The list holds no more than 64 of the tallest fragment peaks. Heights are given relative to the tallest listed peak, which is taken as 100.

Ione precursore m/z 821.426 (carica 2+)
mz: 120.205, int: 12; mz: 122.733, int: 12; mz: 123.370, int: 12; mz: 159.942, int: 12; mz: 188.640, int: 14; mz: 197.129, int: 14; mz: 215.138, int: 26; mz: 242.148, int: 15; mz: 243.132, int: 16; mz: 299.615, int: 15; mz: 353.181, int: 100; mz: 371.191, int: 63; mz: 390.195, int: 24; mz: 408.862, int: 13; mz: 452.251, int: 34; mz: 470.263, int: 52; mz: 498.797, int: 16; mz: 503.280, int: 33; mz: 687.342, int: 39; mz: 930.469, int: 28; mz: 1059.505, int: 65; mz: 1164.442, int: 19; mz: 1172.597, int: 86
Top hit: EIQVIENNQALAD(+57.02)K (prob. 70%)
Peaks accounted for:
mz: 120.205, int: 12, annotation: unknown; mz: 122.733, int: 12, annotation: unknown; mz: 123.370, int: 12, annotation: unknown; mz: 159.942, int: 12, annotation: unknown; mz: 188.640, int: 14, annotation: unknown; mz: 197.129, int: 14, annotation: unknown; mz: 215.138, int: 26, annotation: a2; mz: 242.148, int: 15, annotation: internal IQ; mz: 243.132, int: 16, annotation: b2; mz: 299.615, int: 15, annotation: unknown; mz: 353.181, int: 100, annotation: b3-H2O; mz: 371.191, int: 63, annotation: b3; mz: 390.195, int: 24, annotation: y3; mz: 408.862, int: 13, annotation: unknown; mz: 452.251, int: 34, annotation: b4-H2O; mz: 470.263, int: 52, annotation: b4; mz: 498.797, int: 16, annotation: unknown; mz: 503.280, int: 33, annotation: y4; mz: 687.342, int: 39, annotation: unknown; mz: 930.469, int: 28, annotation: y8; mz: 1059.505, int: 65, annotation: y9; mz: 1164.442, int: 19, annotation: unknown; mz: 1172.597, int: 86, annotation: y10

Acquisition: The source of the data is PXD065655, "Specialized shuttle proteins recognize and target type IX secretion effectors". Species: Flavobacterium johnsoniae. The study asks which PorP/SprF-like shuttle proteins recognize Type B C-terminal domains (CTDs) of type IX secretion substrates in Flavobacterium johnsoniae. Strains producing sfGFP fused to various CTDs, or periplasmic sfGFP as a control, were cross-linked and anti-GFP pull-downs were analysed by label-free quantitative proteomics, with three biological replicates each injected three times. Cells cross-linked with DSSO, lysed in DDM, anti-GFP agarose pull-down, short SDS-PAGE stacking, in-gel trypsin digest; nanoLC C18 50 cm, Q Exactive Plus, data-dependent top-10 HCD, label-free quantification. Conditions of this sample: strain: CJ1827 (streptomycin-resistant derivative of ATCC 17061); material: cell lysate; medium: Casitone Yeast Extract (CYE); extract: anti-GFP co-immunoprecipitation after DSSO cross-linking. Peptides were generated by digestion with trypsin. Instrument used: Q Exactive Plus. Note that fragments of known charge are reported as if singly charged.